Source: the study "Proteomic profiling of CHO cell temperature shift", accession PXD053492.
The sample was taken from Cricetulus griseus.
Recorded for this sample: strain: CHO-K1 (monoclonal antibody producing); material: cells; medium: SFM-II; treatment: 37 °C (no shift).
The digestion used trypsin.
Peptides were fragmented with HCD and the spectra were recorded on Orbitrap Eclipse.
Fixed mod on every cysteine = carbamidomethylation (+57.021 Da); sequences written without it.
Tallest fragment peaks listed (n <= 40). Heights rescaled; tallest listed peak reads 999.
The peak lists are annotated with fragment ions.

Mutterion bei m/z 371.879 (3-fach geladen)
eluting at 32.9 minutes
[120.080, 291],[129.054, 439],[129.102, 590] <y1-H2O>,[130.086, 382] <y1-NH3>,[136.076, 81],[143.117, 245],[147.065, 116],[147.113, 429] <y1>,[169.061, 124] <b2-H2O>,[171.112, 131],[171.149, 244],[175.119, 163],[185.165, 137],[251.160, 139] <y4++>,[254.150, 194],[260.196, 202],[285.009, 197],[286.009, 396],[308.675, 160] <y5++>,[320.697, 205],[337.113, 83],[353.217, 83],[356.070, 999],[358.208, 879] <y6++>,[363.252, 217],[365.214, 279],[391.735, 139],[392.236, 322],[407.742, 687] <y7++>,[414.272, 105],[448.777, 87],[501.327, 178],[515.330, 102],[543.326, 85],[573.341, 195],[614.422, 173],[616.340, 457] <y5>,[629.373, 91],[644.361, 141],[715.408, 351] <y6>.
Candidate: EGIVVDRPTK 0.99
PTMs: none
Chemical formula: C48H84N14O16
Share of listed intensity explained: 40%
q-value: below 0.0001
Residues the ladder does not order: E1-I3, R7-T9